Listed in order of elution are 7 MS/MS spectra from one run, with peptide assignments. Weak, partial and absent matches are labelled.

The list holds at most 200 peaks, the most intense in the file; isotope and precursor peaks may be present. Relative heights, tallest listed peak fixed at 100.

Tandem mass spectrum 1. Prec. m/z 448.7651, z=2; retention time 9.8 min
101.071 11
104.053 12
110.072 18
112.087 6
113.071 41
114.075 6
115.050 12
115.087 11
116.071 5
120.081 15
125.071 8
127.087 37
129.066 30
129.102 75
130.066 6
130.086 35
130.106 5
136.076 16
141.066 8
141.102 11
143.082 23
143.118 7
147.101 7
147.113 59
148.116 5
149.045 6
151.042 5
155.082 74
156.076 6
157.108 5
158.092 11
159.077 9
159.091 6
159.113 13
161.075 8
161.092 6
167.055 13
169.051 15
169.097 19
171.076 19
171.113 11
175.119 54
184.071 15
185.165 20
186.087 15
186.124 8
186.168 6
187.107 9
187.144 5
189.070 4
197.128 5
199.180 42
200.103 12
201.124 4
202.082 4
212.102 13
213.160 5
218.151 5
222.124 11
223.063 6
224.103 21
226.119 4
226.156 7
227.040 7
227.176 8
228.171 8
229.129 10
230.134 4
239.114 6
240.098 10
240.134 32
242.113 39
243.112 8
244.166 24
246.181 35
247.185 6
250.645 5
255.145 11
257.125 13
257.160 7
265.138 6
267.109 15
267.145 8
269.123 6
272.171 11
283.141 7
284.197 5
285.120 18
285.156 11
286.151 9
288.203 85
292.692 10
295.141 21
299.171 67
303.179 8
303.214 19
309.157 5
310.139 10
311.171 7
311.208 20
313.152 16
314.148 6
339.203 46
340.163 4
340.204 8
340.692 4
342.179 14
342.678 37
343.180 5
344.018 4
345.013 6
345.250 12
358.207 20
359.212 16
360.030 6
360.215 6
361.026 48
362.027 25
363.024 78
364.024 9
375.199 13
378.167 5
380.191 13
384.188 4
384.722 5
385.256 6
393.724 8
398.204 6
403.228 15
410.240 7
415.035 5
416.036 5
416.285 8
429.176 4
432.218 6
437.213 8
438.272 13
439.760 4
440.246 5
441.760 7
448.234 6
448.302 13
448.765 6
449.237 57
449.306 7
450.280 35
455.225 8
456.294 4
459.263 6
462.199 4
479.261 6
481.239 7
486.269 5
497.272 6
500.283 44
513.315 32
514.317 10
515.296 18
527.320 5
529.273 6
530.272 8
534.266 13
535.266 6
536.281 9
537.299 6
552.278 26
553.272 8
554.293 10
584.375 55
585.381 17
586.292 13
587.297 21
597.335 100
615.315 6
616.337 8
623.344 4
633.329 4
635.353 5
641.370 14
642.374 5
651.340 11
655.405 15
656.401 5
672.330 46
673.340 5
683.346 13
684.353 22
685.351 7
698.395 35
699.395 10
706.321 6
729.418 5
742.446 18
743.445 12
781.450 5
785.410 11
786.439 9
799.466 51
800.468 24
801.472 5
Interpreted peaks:
mz,ion
127.087,a2
129.102,y1-18
130.086,y1-17
130.106,y1-18 M+1
147.113,y1
148.116,y1 M+1
155.082,b2
224.103,b3-18
228.171,y2-18
240.134,int APA
242.113,b3
244.166,y5^2
246.181,y2
247.185,y2 M+1
285.156,a4
292.692,y6^2
295.141,b4-18
311.171,int APAA
313.152,b4
339.203,int PAAV
340.204,int PAAV M+1
345.250,y3
416.285,y4
438.272,int PAAVV
439.760,p-18^2
440.246,p-17^2
448.765,p^2
481.239,b6
534.266,b7-18
535.266,b7-18 M+1
552.278,b7
584.375,y6
585.381,y6 M+1
633.329,b8-18
651.340,b8
742.446,y8
743.445,y8 M+1
781.450,y9-18
799.466,y9
800.468,y9 M+1
801.472,y9 M+2
Leading candidate: PGSAPAAVVK (near certain)
Theoretical neutral mass: 895.5127 Da
Protein: Flagellar associated protein (CHLRE_05g245701v5, A0A2K3DS96)
Protein positions: 562-571

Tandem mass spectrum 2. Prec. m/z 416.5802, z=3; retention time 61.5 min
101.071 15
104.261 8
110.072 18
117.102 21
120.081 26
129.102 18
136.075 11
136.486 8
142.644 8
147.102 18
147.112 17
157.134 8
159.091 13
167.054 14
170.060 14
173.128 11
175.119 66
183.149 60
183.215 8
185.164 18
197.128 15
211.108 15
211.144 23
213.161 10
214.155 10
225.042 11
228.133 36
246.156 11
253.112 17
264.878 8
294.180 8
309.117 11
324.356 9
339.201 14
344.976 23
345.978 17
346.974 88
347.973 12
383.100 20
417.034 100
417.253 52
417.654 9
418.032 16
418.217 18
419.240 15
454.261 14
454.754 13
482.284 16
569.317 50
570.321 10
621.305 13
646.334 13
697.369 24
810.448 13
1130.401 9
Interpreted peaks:
mz,ion
101.071,Imm-Q
110.072,Imm-H
175.119,y1
211.108,b2-17
228.133,b2
339.201,int QLP
454.261,y8^2
482.284,y4
569.317,y5
570.321,y5 M+1
697.369,y6
810.448,y7
Leading candidate: VQLPLQSAVHR (near certain)
Theoretical neutral mass: 1246.7146 Da
Protein: ABC transporter domain-containing protein (CHLRE_14g613950v5, A0A2K3CXF3)
Protein positions: 188-198

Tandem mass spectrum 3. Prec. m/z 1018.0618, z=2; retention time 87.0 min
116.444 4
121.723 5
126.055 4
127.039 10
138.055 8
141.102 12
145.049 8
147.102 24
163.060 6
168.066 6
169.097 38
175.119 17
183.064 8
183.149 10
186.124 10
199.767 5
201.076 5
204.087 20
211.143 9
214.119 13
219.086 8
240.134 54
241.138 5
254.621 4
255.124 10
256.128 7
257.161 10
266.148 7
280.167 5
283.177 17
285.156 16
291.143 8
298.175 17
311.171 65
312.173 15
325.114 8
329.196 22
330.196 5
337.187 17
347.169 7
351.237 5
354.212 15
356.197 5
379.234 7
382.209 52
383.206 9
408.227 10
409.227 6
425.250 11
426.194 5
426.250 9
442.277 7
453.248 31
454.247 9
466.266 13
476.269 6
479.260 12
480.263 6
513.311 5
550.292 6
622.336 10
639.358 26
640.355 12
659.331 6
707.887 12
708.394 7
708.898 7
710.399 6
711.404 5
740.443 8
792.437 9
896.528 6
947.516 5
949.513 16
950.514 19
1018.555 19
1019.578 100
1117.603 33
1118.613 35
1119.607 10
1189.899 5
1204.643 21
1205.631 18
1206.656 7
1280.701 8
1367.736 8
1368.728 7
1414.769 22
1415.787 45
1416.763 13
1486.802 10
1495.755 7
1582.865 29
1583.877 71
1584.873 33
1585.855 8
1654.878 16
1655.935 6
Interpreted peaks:
mz,ion
175.119,y1
214.119,int AAA
240.134,b3
241.138,b3 M+1
256.128,int SPA
266.148,int PAP
280.167,int PIS-18
283.177,a4
298.175,int PIS
311.171,b4
312.173,b4 M+1
337.187,int APAP
354.212,a5
379.234,int PAPI
382.209,b5
408.227,int PAAAP
425.250,a6
453.248,b6
454.247,b6 M+1
466.266,int PAPIS
479.260,int PAAAPA
480.263,int PAAAPA M+1
550.292,b7
622.336,y7-17
639.358,y7
640.355,y7 M+1
707.887,y16^2
708.394,y16^2 M+1
708.898,y16^2 M+2
710.399,y8
711.404,y8 M+1
949.513,y11
950.514,y11 M+1
1117.603,y13
1118.613,y13 M+1
1119.607,y13 M+2
1204.643,y14
1414.769,y16
1582.865,y18
Leading candidate: AAPAAAPAPISPAPAAAPPAAGAR (very likely)
Theoretical neutral mass: 2034.1011 Da
Protein: Uncharacterized protein (CHLRE_17g735350v5, A0A2K3CRC2)
Protein positions: 48-71

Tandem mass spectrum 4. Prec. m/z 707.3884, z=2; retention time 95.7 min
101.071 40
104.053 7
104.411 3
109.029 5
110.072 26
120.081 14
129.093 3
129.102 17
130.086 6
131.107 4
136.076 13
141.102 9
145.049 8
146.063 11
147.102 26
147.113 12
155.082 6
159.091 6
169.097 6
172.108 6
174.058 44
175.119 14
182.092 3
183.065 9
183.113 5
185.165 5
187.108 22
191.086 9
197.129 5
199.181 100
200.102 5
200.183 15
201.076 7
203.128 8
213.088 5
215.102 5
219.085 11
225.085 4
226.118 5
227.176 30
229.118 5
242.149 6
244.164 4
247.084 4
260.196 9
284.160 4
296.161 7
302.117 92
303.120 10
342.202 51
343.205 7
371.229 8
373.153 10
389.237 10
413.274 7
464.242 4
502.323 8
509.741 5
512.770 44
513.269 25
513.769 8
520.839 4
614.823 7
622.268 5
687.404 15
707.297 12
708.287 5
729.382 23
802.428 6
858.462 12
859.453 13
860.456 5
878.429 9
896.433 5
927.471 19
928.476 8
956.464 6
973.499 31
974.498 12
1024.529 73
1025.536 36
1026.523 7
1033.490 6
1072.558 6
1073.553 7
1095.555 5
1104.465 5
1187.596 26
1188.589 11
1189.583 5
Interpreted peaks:
mz,ion
101.071,Imm-Q
129.102,y1-18
130.086,y1-17
147.113,y1
199.181,a2
200.183,a2 M+1
227.176,b2
260.196,y2
342.202,b3
343.205,b3 M+1
371.229,y3-18
389.237,y3
502.323,y4
687.404,y6
802.428,y7
859.453,y8
860.456,y8 M+1
956.464,y9-17
973.499,y9
974.498,y9 M+1
1072.558,y10
1073.553,y10 M+1
1187.596,y11
1188.589,y11 M+1
1189.583,y11 M+2
Leading candidate: LIDVNGN(+0.98)GQIELK (very likely)
Theoretical neutral mass: 1412.7511 Da
Protein: Uncharacterized protein (CHLRE_17g718750v5, A0A2K3CQ70)
Protein positions: 13-25

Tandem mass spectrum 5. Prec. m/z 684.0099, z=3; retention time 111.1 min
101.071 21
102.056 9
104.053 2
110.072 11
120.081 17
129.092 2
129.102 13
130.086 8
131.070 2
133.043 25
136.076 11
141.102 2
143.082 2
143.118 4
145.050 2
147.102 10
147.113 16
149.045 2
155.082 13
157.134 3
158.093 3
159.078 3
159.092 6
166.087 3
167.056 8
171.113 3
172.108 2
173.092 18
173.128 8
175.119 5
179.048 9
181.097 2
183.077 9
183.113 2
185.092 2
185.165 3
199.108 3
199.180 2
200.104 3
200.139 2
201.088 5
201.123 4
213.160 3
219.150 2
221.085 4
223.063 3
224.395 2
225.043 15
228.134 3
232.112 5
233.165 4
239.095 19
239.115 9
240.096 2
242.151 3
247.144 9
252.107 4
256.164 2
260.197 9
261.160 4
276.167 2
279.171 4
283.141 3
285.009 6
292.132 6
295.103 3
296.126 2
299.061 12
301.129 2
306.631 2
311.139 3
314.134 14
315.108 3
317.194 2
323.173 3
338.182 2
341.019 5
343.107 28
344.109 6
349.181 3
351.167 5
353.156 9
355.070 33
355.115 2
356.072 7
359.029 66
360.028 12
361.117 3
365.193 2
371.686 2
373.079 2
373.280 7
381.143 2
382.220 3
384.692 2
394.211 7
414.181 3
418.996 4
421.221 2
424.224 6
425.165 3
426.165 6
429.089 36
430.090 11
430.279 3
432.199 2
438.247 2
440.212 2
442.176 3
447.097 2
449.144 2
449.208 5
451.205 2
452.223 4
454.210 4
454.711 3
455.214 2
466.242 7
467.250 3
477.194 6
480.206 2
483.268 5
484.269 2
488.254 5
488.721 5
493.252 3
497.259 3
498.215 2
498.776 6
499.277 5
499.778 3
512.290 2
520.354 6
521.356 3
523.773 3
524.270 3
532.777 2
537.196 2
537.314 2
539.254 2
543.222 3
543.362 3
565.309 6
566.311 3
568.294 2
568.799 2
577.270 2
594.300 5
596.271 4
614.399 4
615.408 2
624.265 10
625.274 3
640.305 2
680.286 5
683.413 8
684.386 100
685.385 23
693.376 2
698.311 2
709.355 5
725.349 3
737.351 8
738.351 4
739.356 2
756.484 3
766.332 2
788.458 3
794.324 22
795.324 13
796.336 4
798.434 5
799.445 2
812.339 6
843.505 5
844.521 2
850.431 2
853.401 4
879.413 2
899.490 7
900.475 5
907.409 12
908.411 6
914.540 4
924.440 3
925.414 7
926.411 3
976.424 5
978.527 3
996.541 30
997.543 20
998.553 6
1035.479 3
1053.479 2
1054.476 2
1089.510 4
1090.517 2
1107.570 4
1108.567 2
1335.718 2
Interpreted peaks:
mz,ion
101.071,Imm-Q
102.056,a1
110.072,Imm-H
120.081,Imm-F
129.102,y1-18
130.086,y1-17
133.043,Imm-C(cam)
136.076,Imm-Y
147.113,y1
173.092,a2
183.077,b2-18
201.088,b2
260.197,y2
296.126,int PTD-18
314.134,int PTD
338.182,int VTH
343.107,b3-18
344.109,b3-18 M+1
353.156,int THN
361.117,b3
365.193,int HNL
373.280,y3
424.224,int YFL
426.165,int DYF
442.176,b4-18
452.223,int VTHN
454.210,b8-18^2
454.711,b8-18^2 M+1
455.214,b8-18^2 M+2
466.242,int THNL
467.250,int THNL M+1
493.252,int HNLQ
498.215,int C(+57.02)VTH
498.776,y8^2
499.277,y8^2 M+1
499.778,y8^2 M+2
520.354,y4
521.356,y4 M+1
539.254,int DYFL
543.222,b5-18
624.265,int PTDYF
625.274,int PTDYF M+1
680.286,b6-18
737.351,int PTDYFL
738.351,int PTDYFL M+1
739.356,int PTDYFL M+2
794.324,b7-18
795.324,b7-18 M+1
798.434,y6
812.339,b7
899.490,y7
907.409,b8-18
908.411,b8-18 M+1
925.414,b8
926.411,b8 M+1
978.527,y8-18
996.541,y8
997.543,y8 M+1
998.553,y8 M+2
1035.479,b9-18
1053.479,b9
1054.476,b9 M+1
1107.570,y9-17
1108.567,y9-17 M+1
Leading candidate: EAC(+57.02)VTHNLQPTDYFLLK picked at isotope +1 (near certain)
Theoretical neutral mass: 2048.0037 Da
Protein: AAA+ ATPase domain-containing protein (CHLRE_02g107050v5, A0A2K3E2P7)
Protein positions: 1686-1702

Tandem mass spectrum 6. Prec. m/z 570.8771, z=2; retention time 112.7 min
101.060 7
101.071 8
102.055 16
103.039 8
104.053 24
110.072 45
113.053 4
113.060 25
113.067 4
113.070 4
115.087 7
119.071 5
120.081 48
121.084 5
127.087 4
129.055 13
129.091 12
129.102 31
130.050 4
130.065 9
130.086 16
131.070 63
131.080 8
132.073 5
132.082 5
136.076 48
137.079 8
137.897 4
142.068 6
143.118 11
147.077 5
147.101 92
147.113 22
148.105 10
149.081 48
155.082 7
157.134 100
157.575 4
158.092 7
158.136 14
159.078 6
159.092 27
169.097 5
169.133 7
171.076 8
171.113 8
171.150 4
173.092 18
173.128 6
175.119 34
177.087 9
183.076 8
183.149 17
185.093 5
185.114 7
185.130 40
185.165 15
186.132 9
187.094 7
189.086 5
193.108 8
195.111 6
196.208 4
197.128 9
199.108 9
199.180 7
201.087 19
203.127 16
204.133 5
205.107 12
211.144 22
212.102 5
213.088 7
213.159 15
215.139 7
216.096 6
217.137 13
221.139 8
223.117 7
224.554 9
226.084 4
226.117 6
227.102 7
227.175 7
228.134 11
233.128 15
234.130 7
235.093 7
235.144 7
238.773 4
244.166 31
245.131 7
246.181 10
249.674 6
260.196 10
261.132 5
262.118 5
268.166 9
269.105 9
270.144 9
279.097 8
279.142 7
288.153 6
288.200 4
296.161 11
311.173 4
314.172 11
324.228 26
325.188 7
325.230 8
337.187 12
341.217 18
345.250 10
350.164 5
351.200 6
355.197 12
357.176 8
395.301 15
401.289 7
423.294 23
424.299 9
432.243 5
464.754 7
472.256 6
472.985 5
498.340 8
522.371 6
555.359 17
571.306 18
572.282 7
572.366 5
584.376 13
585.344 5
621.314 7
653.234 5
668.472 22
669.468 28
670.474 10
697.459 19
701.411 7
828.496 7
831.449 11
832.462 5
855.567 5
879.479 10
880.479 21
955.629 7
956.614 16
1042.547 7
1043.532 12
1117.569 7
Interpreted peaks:
mz,ion
129.102,y1-18
130.086,y1-17
147.113,y1
157.134,a2
158.136,a2 M+1
185.130,b2
186.132,b2 M+1
246.181,y2
268.166,b3-18
345.250,y3
355.197,b4-18
668.472,y6
955.629,y9
Leading candidate: AITSVPLLVVK picked at isotope +1 (likely)

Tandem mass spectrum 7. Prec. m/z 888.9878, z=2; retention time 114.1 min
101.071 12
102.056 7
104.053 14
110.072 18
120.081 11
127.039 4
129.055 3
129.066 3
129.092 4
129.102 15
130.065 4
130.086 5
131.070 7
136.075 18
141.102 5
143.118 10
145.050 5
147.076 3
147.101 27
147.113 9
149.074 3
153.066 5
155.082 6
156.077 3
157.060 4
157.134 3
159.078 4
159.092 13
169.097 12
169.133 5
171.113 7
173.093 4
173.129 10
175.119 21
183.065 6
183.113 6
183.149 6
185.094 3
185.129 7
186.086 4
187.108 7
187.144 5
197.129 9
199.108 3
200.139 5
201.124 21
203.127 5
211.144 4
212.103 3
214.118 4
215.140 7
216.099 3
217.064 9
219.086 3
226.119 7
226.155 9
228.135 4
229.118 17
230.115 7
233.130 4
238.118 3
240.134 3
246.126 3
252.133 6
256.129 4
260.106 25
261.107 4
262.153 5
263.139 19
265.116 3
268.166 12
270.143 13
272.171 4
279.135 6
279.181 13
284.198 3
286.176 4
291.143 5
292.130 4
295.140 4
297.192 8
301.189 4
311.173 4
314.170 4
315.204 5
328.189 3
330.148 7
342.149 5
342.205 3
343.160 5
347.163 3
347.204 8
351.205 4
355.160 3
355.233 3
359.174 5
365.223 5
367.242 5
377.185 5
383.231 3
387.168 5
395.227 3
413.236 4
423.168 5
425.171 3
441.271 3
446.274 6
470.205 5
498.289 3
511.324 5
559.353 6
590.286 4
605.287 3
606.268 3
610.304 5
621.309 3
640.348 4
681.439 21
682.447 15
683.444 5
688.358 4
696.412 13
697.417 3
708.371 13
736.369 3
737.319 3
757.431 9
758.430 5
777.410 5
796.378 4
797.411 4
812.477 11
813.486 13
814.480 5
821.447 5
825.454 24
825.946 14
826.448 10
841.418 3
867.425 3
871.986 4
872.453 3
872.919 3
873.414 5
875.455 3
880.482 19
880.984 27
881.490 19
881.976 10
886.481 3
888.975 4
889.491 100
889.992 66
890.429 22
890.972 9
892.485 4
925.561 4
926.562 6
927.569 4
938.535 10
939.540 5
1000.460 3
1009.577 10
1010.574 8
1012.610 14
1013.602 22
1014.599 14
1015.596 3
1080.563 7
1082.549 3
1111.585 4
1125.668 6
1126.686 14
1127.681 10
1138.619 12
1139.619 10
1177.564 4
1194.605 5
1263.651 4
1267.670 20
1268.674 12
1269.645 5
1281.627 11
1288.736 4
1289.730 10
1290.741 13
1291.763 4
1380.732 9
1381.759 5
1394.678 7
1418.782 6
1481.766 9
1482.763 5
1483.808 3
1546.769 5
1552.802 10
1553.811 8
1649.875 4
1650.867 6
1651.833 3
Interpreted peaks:
mz,ion
101.071,Imm-Q
102.056,a1
104.053,Imm-M
129.102,y1-18
130.086,y1-17
136.075,Imm-Y
147.113,y1
200.139,y2-18
201.124,a2
229.118,b2
297.192,y3-18
315.204,y3
342.149,b3-18
470.205,b4-18
498.289,y9-17^2
681.439,y6
682.447,y6 M+1
683.444,y6 M+2
812.477,y7
813.486,y7 M+1
925.561,y8
926.562,y8 M+1
927.569,y8 M+2
1012.610,y9
1125.668,y10
1288.736,y11
1289.730,y11 M+1
1290.741,y11 M+2
Leading candidate: EVMQYLSIMPIRPAK picked at isotope +1 (very likely)
Theoretical neutral mass: 1774.9474 Da
Protein: Trichohyalin-plectin-homology domain-containing protein (CHLRE_02g073500v5, A0A2K3DZY8)
Protein positions: 89-103

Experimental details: Organism: Chlamydomonas reinhardtii. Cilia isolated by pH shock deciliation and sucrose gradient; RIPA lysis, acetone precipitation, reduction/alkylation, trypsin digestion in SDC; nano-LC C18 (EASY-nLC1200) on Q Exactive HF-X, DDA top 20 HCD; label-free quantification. Conditions of this sample: strain: 21gr (CC-1690, mt+); genotype: wild type; material: cilia. The proteins were cleaved with trypsin. Ion dissociation was performed by HCD.